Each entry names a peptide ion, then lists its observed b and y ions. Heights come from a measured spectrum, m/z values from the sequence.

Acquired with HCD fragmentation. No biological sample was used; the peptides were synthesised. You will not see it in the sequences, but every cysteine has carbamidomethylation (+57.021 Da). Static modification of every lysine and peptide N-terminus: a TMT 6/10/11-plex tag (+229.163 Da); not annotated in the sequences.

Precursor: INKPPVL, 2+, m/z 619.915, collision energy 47
231.170/32 = y2
328.223/38 = y3
343.254/53 = b1
425.276/100 = y4
456.308/14 = b4(2+)
457.297/60 = b2
504.834/1 = b5(2+)
554.368/4 = b6(2+)
782.534/4 = y5
814.555/2 = b3
896.577/3 = y6

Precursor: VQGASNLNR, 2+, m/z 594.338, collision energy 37
175.119/100 = y1
289.162/14 = y2
329.239/49 = b1
402.246/9 = y3
457.297/35 = b2
514.319/16 = b3
516.289/9 = y4
585.356/49 = b4
603.321/10 = y5
672.388/24 = b5
674.358/9 = y6
731.379/35 = y7
786.431/65 = b6
859.438/82 = y8
899.515/27 = b7
1013.558/40 = b8

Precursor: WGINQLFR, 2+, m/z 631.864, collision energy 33
175.119/100 = y1
322.187/11 = y2
416.250/42 = b1
435.271/5 = y3
473.271/23 = b2
563.330/6 = y4
586.355/35 = b3
677.373/12 = y5
700.398/24 = b4
790.457/5 = y6
828.457/44 = b5
847.478/45 = y7
941.541/30 = b6
1088.609/20 = b7

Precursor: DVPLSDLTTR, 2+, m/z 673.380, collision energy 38
175.119/32 = y1
276.167/6 = y2
345.197/100 = b1
377.214/4 = y3
444.266/60 = b2
490.298/67 = y4
541.318/5 = b3
605.325/3 = y5
654.402/11 = b4
692.357/5 = y6
741.434/5 = b5
805.441/3 = y7
856.461/45 = b6
902.494/36 = y8
969.545/6 = b7
1001.563/20 = y9
1070.593/3 = b8
1171.641/2 = b9

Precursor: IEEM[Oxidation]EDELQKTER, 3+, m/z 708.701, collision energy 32
175.119/40 = y1
343.254/20 = b1
472.297/10 = b2
502.309/30 = y6(2+)
566.830/100 = y7(2+)
601.339/20 = b3
624.343/20 = y8(2+)
975.493/20 = b12(2+)
992.444/10 = b6

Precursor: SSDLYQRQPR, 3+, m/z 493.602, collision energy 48
175.119/21 = y1
272.172/19 = y2
278.669/1 = y4(2+)
317.202/7 = b1
342.699/1 = y5(2+)
400.230/8 = y3
404.234/11 = b2
424.230/2 = y6(2+)
480.772/14 = y7(2+)
519.261/100 = b3
538.286/1 = y8(2+)
632.345/14 = b4
795.409/3 = b5

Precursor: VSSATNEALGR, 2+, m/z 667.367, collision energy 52
175.119/100 = y1
232.140/26 = y2
329.239/52 = b1
345.224/13 = y3
416.262/64 = y4
459.736/3 = y9(2+)
503.303/48 = b3
545.304/6 = y5
574.340/38 = b4
659.347/5 = y6
675.387/20 = b5
760.395/2 = y7
789.430/22 = b6
918.473/8 = b7
1005.496/2 = y10

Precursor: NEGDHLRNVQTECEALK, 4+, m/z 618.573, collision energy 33
245.184/6 = y2(2+)
376.276/100 = y1
389.202/2 = b8(3+)
391.685/6 = b5(2+)
422.225/3 = b9(3+)
425.239/7 = y5(2+)
448.227/2 = b6(2+)
464.911/23 = b10(3+)
473.256/3 = b2
489.360/83 = y2
489.760/1 = y6(2+)
498.593/18 = b11(3+)
526.278/7 = b7(2+)
530.277/1 = b3
541.608/27 = b12(3+)
560.397/64 = y3
583.299/6 = b8(2+)
594.951/13 = b13(3+)
632.833/18 = b9(2+)
637.965/16 = b14(3+)
645.304/14 = b4
661.644/5 = b15(3+)
689.440/25 = y4
696.863/46 = b10(2+)
747.387/22 = b11(2+)
782.363/1 = b5
788.919/1 = y11(2+)
811.908/65 = b12(2+)
849.470/16 = y5
891.923/9 = b13(2+)
956.444/17 = b14(2+)
978.513/3 = y6
991.963/11 = b15(2+)